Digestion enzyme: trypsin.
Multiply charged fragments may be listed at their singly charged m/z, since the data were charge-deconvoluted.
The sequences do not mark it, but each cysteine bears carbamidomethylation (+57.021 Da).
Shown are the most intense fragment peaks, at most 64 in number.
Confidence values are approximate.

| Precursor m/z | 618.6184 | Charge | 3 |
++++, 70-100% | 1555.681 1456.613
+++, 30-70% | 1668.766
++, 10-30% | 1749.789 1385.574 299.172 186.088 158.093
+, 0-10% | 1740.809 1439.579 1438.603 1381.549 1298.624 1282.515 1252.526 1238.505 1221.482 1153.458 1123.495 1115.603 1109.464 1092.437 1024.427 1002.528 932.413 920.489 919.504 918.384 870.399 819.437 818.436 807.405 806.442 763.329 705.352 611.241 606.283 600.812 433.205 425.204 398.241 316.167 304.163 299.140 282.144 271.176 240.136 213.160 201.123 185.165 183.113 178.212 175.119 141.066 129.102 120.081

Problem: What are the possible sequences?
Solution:
1. NALVAFECGTSRDEER (99%)

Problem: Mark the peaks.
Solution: imm F (120.081), a(2) (158.093), y(1) (175.119), int LV-CO (185.165), b(2) (186.088), int LV (213.160), a(3) (271.176), b(3)-NH3 (282.144), b(3) (299.172), y(2) (304.163), b(4) (398.241), y(3) (433.205), y(10)-NH3^2 (611.241), y(15)^2 (870.399), y(8)-NH3 (932.413), y(9)-NH3 (1092.437), y(9) (1109.464), y(10)-NH3 (1221.482), y(10) (1238.505), y(11) (1385.574), y(12)-H2O (1438.603), y(12)-NH3 (1439.579), y(12) (1456.613), y(13) (1555.681), y(14) (1668.766)